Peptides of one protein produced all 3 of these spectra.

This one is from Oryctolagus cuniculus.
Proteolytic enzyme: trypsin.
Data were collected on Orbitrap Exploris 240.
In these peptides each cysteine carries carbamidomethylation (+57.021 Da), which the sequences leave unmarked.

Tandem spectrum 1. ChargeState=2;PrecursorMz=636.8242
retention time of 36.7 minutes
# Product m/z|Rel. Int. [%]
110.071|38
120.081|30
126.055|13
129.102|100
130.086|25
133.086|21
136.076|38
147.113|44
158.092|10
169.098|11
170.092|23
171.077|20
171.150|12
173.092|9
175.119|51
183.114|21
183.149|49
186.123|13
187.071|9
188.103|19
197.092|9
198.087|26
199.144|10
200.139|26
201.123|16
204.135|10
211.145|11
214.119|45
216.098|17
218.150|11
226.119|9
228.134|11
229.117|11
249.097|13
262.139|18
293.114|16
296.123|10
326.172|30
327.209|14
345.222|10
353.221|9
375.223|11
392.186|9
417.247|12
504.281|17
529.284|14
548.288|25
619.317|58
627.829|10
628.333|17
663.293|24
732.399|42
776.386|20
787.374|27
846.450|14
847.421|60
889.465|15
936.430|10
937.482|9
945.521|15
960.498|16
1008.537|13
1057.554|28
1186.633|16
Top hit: QSPIDIDTNAAK
P(correct): 99%
Annotated peaks:
129.102 → y1-H2O
130.086 → y1-NH3
147.113 → y1
188.103 → a2
198.087 → b2-H2O
200.139 → y2-H2O
201.123 → y2-NH3
216.098 → b2
218.150 → y2
296.123 → b3-NH3
326.172 → int PID
504.281 → y5
529.284 → y10 2+
619.317 → y6
627.829 → prec-H2O 2+
732.399 → y7
847.421 → y8
960.498 → y9
1057.554 → y10

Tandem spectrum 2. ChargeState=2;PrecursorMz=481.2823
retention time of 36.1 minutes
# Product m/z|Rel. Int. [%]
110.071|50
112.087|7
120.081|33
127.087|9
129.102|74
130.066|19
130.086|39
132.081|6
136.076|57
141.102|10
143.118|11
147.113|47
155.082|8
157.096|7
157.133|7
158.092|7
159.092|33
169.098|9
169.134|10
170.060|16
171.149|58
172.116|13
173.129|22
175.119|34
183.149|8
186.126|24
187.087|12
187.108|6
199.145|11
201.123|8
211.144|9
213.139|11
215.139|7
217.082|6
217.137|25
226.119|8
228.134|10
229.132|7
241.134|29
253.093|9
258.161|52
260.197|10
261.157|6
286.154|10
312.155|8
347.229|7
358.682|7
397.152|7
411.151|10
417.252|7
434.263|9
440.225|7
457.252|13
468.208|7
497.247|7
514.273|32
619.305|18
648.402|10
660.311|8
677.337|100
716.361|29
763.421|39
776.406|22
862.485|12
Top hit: VVDTLSSIK
P(correct): 99%
Annotated peaks:
129.102 → y1-H2O
130.086 → y1-NH3
147.113 → y1
171.149 → a2
199.145 → b2
260.197 → y2
347.229 → y3
434.263 → y4
763.421 → y7
862.485 → y8

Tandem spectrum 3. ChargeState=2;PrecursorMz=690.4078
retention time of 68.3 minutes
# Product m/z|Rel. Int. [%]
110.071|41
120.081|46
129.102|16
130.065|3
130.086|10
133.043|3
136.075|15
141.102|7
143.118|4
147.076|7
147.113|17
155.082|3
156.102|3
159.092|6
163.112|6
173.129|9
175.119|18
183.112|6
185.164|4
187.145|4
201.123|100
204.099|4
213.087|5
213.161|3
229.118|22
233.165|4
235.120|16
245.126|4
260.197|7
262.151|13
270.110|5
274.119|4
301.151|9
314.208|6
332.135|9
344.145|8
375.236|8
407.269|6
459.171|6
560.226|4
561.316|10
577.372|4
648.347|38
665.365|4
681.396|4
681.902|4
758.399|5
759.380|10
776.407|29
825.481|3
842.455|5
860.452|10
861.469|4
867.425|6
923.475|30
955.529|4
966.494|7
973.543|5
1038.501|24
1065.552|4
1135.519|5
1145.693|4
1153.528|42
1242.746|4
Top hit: HPDGLAVLGIFLK
P(correct): 99%
Annotated peaks:
110.071 → immonium H
120.081 → immonium F
129.102 → y1-H2O
130.086 → y1-NH3
147.113 → y1
235.120 → b2
260.197 → y2
270.110 → int PDG
332.135 → b3-H2O
407.269 → y3
577.372 → y5
681.396 → prec-H2O 2+
681.902 → prec-H2O 2+ 13C
842.455 → b9-H2O
955.529 → b10-H2O
973.543 → b10
1145.693 → y11
1242.746 → y12
Probably mixed in: DLDDFQSWLSR (2+, m/z 691.32): y1 175.119, b2 229.118, y2 262.151, b3 344.145, y3 375.236, b4 459.171, y4 561.316, y5 648.347, y6 776.407, y7 923.475, y8 1038.501, y9 1153.528

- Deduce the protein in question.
  Carbonic anhydrase 2 (CA2, P00919).

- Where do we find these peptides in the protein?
  QSPIDIDTNAAK (28-39), HPDGLAVLGIFLK (136-148), VVDTLSSIK (159-167).

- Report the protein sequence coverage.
  They account for 34 of the protein's 260 residues (13%).